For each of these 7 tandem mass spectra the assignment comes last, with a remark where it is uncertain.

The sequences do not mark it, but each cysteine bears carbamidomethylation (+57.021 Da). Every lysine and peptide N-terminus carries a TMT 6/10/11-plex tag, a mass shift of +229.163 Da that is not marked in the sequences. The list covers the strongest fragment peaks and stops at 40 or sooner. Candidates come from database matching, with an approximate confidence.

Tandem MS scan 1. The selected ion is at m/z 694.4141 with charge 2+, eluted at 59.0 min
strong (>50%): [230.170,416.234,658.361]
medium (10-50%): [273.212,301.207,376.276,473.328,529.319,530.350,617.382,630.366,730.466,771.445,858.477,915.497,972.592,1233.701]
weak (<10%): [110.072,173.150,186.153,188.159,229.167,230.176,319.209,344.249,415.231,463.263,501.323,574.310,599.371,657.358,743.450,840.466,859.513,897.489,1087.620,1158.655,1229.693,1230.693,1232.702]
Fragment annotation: 230.170: cleaved tag | 273.212: a1 | 301.207: b1 | 376.276: y1 | 416.234: b2 | 473.328: y2 | 501.323: a3 | 529.319: b3 | 530.350: y3 | 599.371: y4-H2O | 617.382: y4 | 630.366: a4 | 658.361: b4 | 730.466: y5 | 743.450: a5 | 771.445: b5 | 840.466: b6-H2O | 858.477: b6 | 859.513: y6 | 897.489: b7-H2O | 915.497: b7 | 972.592: y7 | 1087.620: y8
Proposed peptide: ADIEISGPK
How sure: 99%
Share of listed intensity explained: 84% | Bonds covered: 8 of 8

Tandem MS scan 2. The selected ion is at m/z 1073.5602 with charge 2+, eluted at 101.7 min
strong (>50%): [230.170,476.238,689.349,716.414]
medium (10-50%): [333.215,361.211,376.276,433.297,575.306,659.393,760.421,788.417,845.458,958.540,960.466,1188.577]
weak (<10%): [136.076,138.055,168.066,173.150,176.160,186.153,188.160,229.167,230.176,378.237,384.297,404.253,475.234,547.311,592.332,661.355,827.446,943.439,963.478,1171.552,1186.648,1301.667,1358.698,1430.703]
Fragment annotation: 230.170: cleaved tag | 333.215: a1 | 361.211: b1 | 376.276: y1 | 433.297: y2 | 476.238: b2 | 547.311: a3 | 575.306: b3 | 659.393: y4 | 661.355: a4 | 689.349: b4 | 716.414: y5 | 760.421: a5 | 788.417: b5 | 827.446: y6-H2O | 845.458: y6 | 943.439: b7-NH3 | 958.540: y7 | 960.466: b7 | 1171.552: b9-NH3 | 1186.648: y9 | 1188.577: b9 | 1301.667: b10 | 1358.698: y11 | 1430.703: b11
Proposed peptide: MDVNVGDIDIEGPEGK
How sure: 99%
Share of listed intensity explained: 88% | Bonds covered: 12 of 15

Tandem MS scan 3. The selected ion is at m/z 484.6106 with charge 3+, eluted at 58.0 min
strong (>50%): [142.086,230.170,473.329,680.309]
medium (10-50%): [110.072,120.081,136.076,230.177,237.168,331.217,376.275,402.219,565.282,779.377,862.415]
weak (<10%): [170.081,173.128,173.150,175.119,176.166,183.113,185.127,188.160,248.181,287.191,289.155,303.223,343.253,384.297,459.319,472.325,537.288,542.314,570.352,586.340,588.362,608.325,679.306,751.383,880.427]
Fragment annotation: 136.076: immonium Y | 230.170: cleaved tag | 237.168: y2++ | 287.191: b1 | 376.275: y1 | 402.219: b2 | 473.329: y2 | 537.288: a3 | 565.282: b3 | 680.309: b4 | 751.383: a5 | 779.377: b5 | 862.415: b6-H2O | 880.427: b6
Proposed peptide: GDYDVTVPK
How sure: 99%
Share of listed intensity explained: 65% | Bonds covered: 8 of 8

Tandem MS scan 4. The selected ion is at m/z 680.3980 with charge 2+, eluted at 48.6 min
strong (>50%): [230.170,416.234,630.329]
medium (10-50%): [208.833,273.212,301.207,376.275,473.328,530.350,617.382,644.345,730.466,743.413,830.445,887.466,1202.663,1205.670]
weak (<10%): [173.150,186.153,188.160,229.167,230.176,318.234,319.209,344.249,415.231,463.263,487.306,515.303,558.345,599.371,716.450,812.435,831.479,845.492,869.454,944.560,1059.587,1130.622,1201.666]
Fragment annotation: 230.170: cleaved tag | 273.212: a1 | 301.207: b1 | 376.275: y1 | 416.234: b2 | 473.328: y2 | 487.306: a3 | 515.303: b3 | 530.350: y3 | 599.371: y4-H2O | 617.382: y4 | 630.329: b4 | 730.466: y5 | 743.413: b5 | 812.435: b6-H2O | 830.445: b6 | 845.492: y6 | 869.454: b7-H2O | 887.466: b7 | 944.560: y7 | 1059.587: y8
Proposed peptide: ADVDISGPK
How sure: 99%
Share of listed intensity explained: 76% | Bonds covered: 8 of 8

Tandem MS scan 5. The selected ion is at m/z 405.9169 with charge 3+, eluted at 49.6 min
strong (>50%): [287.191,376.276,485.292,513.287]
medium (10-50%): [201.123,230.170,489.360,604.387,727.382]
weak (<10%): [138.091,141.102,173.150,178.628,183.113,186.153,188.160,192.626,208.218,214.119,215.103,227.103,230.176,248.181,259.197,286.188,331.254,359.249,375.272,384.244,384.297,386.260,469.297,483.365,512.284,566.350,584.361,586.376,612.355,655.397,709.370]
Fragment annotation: 215.103: internal VD | 227.103: internal PE | 230.170: cleaved tag | 259.197: a1 | 287.191: b1 | 359.249: y1-NH3 | 376.276: y1 | 384.244: b2 | 485.292: a3 | 489.360: y2 | 513.287: b3 | 584.361: a4 | 586.376: y3-H2O | 604.387: y3 | 612.355: b4 | 709.370: b5-H2O | 727.382: b5
Proposed peptide: GPEVDIK
How sure: 50%
Other contenders: GPEVDLK (50%)
I/L variants: identical fragment masses.

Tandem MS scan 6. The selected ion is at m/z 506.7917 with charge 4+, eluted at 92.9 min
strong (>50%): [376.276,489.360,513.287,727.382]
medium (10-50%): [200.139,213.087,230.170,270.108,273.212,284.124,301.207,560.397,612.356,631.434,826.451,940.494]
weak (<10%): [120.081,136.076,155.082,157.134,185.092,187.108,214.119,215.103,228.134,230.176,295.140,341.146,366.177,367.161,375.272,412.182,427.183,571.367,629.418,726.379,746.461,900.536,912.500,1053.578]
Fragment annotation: 155.082: internal GP | 185.092: internal PD-CO | 187.108: internal DV-CO | 200.139: internal NI-CO | 213.087: internal PD | 214.119: internal VN | 215.103: internal DV | 228.134: internal NI | 230.170: cleaved tag | 270.108: internal GPD | 273.212: a1 | 284.124: internal PDA | 301.207: b1 | 341.146: internal AGPD | 376.276: y1 | 427.183: internal PDVD | 489.360: y2 | 513.287: b3 | 560.397: y3 | 612.356: b4 | 631.434: y4 | 727.382: b5 | 746.461: y5 | 826.451: b6 | 900.536: y7 | 912.500: a7 | 940.494: b7 | 1053.578: b8
Proposed peptide: APDVDVNIAGPDAALK
How sure: 99%
Share of listed intensity explained: 92% | Bonds covered: 13 of 15

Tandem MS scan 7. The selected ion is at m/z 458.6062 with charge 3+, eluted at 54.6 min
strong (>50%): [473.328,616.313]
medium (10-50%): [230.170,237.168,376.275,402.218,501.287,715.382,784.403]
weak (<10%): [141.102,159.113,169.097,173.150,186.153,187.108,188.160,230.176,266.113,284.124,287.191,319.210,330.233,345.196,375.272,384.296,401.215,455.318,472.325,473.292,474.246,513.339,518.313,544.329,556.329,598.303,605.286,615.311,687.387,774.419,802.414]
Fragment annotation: 159.113: internal VS-CO | 169.097: internal VS-H2O | 187.108: internal VS | 230.170: cleaved tag | 237.168: y2++ | 287.191: b1 | 376.275: y1 | 402.218: b2 | 455.318: y2-H2O | 473.292: a3 | 473.328: y2 | 501.287: b3 | 598.303: b4-H2O | 616.313: b4 | 687.387: a5 | 715.382: b5 | 774.419: a6 | 784.403: b6-H2O | 802.414: b6
Proposed peptide: GDVDVSVPK
How sure: 99%
Share of listed intensity explained: 90% | Bonds covered: 8 of 8

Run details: Sample from Homo sapiens. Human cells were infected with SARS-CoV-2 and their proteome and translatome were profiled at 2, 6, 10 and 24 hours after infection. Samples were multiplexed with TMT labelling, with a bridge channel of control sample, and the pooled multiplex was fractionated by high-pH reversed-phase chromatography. Proteins were cut into peptides with trypsin. Fragment spectra were generated by HCD and measured on Q Exactive HF.